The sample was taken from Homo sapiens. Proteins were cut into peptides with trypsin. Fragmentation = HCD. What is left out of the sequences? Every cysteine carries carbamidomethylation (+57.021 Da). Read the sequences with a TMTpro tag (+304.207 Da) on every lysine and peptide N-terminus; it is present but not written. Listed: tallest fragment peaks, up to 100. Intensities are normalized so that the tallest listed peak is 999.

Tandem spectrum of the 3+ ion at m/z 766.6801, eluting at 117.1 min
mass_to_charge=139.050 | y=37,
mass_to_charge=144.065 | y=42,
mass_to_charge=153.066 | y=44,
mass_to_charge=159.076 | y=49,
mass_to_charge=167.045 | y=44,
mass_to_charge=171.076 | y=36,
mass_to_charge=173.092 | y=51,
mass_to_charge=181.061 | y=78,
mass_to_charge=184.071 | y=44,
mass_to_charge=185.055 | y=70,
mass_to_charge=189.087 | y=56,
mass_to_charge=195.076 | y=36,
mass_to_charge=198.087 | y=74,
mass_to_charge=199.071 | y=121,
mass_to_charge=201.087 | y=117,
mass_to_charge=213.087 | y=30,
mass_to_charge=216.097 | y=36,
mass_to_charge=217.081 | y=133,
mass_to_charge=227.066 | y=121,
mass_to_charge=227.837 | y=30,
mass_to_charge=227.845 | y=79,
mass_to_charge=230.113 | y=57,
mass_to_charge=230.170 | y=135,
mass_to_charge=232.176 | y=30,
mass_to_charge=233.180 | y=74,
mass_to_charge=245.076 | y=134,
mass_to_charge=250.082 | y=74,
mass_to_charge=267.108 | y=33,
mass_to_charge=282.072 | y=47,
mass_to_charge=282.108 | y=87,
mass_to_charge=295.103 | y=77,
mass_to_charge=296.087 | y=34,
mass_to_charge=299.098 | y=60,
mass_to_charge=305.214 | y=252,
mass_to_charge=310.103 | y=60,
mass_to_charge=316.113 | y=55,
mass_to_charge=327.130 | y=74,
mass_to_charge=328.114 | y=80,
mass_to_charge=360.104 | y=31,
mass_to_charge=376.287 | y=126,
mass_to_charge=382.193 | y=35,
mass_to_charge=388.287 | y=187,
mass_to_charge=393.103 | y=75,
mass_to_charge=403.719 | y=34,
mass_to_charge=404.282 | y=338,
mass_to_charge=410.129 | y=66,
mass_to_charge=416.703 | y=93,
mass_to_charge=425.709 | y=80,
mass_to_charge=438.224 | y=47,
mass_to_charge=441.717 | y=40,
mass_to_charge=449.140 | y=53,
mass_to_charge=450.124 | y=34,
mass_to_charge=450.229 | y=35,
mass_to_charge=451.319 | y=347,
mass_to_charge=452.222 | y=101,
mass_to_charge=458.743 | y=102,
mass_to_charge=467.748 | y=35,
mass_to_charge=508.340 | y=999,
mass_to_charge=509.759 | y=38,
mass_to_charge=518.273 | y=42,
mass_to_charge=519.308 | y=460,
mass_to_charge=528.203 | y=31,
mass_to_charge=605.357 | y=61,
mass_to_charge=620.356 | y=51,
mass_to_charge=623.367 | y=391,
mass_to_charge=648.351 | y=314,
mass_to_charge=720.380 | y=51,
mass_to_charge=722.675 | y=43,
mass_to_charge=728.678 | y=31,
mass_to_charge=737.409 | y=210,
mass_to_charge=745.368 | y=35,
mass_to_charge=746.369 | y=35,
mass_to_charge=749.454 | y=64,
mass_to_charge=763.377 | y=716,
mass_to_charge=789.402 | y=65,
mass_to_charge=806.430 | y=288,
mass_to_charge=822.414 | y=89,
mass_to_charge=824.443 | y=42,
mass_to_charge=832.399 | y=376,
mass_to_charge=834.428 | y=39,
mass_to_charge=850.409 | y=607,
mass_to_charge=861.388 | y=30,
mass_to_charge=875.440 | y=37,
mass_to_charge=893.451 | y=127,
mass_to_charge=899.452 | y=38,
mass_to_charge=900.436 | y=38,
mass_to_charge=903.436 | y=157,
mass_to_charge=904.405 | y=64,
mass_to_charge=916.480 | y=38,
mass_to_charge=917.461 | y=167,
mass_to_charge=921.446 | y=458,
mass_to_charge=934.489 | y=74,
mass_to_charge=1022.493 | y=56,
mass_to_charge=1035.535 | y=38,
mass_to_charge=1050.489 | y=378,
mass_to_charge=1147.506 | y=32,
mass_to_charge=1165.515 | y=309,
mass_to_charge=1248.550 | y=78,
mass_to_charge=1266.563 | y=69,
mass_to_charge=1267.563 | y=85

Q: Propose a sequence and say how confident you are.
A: VDEDSAEDTQS[Phospho]NDGK (very high, 99%)

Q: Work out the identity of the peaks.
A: y2+ = 508.340, b4+ = 763.377, b5+ = 850.409, b2+ = 519.308, b6+ = 921.446, y3+ = 623.367, b7+ = 1050.489, b5-H2O+ = 832.399, y1+ = 451.319, b1+ = 404.282, b3+ = 648.351, b8+ = 1165.515, y5-H3PO4+ = 806.430, cleaved tag = 305.214, y4+ = 737.409, b6-H2O+ = 903.436, internal-DE = 245.076, internal-DT = 217.081, a6+ = 893.451, a1+ = 376.287, internal-DT-H2O = 199.071, internal-DE-H2O = 227.066, internal-AE = 201.087, a5+ = 822.414, b9+ M+1 = 1267.563, y8+ = 1248.550, y6-H3PO4+ = 934.489, b9+ = 1266.563, y5+ = 904.405, y3-H2O+ = 605.357, internal-TQ = 230.113, internal-DT-CO = 189.087, a7+ = 1022.493, internal-AED = 316.113, y4-NH3+ = 720.380, internal-AE-CO = 173.092, a3+ = 620.356, internal-SA = 159.076, y7-H3PO4++ = 518.273, y7-H3PO4+ = 1035.535, y6-H3PO4++ = 467.748, b4-H2O+ = 745.368, y5-H3PO4++ = 403.719, b8-H2O+ = 1147.506, internal-DED = 360.104

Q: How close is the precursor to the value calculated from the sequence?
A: By calculation the m/z is 766.6804, which means an error of -0.4 ppm.

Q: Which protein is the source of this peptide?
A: STE20-like serine/threonine-protein kinase (SLK, Q9H2G2), residues 561 to 575.